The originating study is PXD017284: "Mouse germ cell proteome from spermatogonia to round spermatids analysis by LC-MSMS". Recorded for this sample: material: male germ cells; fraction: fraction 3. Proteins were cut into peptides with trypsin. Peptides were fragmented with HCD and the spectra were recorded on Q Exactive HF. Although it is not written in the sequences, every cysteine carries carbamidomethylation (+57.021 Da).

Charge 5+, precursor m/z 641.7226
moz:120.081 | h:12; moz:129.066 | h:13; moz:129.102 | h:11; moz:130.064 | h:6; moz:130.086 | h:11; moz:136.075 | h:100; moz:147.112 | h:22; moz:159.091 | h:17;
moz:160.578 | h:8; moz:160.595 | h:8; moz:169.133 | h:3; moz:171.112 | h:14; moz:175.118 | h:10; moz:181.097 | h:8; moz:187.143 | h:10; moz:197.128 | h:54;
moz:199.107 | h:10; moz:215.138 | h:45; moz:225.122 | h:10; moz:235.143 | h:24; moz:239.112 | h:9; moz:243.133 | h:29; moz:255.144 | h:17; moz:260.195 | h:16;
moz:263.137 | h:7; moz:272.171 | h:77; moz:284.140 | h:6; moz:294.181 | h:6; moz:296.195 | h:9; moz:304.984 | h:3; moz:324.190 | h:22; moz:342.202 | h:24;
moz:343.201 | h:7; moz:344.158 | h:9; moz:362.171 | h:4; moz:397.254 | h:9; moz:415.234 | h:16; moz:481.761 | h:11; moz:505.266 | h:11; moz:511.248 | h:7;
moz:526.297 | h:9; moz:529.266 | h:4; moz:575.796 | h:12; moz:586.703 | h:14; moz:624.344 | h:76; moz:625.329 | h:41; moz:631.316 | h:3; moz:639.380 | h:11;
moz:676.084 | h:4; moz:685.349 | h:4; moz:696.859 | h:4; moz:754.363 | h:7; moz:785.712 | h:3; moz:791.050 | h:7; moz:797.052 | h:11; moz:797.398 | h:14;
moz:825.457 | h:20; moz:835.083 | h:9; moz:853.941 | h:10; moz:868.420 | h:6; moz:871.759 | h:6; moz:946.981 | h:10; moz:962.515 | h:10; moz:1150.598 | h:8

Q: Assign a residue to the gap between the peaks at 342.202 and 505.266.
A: Observed 163.064, residue mass 163.063, matched to tyrosine (Y).

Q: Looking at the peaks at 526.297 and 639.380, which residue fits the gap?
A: Spacing 113.083 -> leucine or isoleucine (L/I), residue mass 113.084.

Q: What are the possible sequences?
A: EIVYPTIEETHWLSNLESTHWLEHIK
How sure: secure

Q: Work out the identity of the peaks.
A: 147.11 y1, 260.20 y2, 397.25 y3, 526.30 y4, 639.38 y5, 825.46 y6, 962.52 y7, 481.76 y7 2+, 1150.60 y9, 575.80 y9 2+, 696.86 y11 2+, 797.40 y13 2+, 853.94 y14 2+, 946.98 y15 2+, 797.05 y19 3+, 868.42 y21 3+, 243.13 b2, 342.20 b3, 505.27 b4, 129.10 y1-H2O, 130.09 y1-NH3, 631.32 y10-H2O 2+, 225.12 b2-H2O, 324.19 b3-H2O, 685.35 b6-H2O, 215.14 a2, 171.11 int PT-CO, 181.10 int PT-H2O, 199.11 int PT, 235.14 int VY-CO, 239.11 int TH, 263.14 int VY, 344.16 int YPT-H2O, 362.17 int YPT, 136.08 immonium Y, 159.09 immonium W